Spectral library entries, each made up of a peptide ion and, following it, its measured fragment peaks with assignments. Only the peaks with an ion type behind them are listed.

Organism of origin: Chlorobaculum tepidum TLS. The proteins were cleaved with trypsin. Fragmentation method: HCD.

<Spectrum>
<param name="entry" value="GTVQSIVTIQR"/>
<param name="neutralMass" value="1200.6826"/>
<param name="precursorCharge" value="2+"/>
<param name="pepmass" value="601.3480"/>
<mz>240.134 286.151 303.178 416.261 463.774 517.310 616.378 729.461 816.493 927.529 944.551</mz>
<intensity>313 99 101 121 163 393 608 379 999 137 531</intensity>
<assignment>"b3-H2O" "y2-NH3" "y2" "y3" "y8-H2O 2+" "y4" "y5" "y6" "y7" "y8-NH3" "y8"</assignment>
</Spectrum>
ID confidence: very high

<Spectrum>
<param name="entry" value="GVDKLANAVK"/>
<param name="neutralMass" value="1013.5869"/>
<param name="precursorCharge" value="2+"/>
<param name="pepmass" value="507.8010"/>
<mz>186.087 244.129 246.181 257.124 272.123 299.170 317.217 370.208 372.241 429.756 431.264 502.298 513.302 584.342 615.383 698.385 743.477 752.402 769.419 858.504 868.490</mz>
<intensity>96 435 201 153 130 182 158 154 216 455 169 614 186 136 834 265 301 117 530 999 212</intensity>
<assignment>"int AN" "a3" "y2" "int ANA" "b3" "int LAN" "y3" "int LANA" "y7 2+" "y8 2+" "y4" "y5" "b5" "b6" "y6" "b7" "y7" "b8-NH3" "b8" "y8" "b9"</assignment>
</Spectrum>
ID confidence: very high

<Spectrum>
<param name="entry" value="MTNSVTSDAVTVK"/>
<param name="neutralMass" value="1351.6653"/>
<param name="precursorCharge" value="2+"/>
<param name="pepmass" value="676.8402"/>
<mz>202.082 205.100 215.084 233.095 329.127 347.229 375.150 416.160 434.170 446.297 517.333 632.361 719.393 820.440 919.508 1006.540 1120.582 1221.625</mz>
<intensity>115 240 76 214 95 285 80 199 129 92 122 75 227 999 328 247 238 82</intensity>
<assignment>"int NS" "a2" "b2-H2O" "b2" "b3-H2O" "y3" "int TSDA" "b4-H2O" "b4" "y4" "y5" "y6" "y7" "y8" "y9" "y10" "y11" "y12"</assignment>
</Spectrum>
ID confidence: very high